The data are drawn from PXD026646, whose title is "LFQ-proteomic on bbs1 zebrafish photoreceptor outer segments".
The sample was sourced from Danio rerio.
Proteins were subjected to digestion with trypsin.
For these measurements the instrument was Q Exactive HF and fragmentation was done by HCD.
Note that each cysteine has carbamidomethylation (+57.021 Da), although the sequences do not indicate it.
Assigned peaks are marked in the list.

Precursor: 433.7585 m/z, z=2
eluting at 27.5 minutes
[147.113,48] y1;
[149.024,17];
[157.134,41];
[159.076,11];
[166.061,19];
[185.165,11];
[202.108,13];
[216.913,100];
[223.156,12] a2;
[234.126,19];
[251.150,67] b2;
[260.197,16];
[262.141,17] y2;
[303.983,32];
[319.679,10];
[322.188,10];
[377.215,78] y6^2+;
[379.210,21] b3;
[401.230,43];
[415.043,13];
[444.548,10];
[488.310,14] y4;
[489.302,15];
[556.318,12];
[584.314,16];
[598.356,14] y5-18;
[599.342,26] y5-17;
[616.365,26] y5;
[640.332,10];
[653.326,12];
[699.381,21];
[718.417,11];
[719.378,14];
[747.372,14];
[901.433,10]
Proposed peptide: LHQLLDK
Reliability: 0.98
Formula: C39H67N11O11 | Precursor error: +0.3 ppm | Matched intensity: 39%